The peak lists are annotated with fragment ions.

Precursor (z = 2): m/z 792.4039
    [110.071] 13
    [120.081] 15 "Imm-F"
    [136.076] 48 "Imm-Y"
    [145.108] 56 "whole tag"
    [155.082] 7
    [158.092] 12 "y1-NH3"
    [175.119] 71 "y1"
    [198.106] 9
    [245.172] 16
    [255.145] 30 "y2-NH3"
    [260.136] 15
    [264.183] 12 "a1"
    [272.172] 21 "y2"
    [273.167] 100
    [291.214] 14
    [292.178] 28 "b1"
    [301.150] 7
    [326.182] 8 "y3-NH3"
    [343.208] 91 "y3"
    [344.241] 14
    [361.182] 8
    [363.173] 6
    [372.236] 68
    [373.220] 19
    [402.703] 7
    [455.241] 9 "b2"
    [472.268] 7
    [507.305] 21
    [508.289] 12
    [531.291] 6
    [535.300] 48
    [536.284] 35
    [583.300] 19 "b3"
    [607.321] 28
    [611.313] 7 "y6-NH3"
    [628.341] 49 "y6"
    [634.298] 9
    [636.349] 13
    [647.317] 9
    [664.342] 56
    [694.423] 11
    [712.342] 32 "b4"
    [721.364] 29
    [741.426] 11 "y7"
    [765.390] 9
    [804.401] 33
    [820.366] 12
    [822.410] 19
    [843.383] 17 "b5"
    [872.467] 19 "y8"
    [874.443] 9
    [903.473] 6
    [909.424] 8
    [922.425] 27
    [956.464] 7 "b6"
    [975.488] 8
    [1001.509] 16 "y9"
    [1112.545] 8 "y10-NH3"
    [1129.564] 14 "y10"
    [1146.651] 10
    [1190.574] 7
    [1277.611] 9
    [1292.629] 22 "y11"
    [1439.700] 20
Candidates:
1. (itraq4)-FYQEMLAVDAPR [99%]
Modified residues: an iTRAQ 4-plex tag on the N-terminus
Calculated mass: 1582.7935 Da
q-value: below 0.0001
Species: Mus musculus
Order not fixed by the main ion series: A7-D9

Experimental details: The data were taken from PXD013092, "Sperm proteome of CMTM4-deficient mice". The origin of the sample is Mus musculus. Recorded for this sample: material: sperm; itraq mix: Cmtm4 knockout and wild type. The digesting enzyme was trypsin. The mass spectrometer used for acquisition was Q Exactive.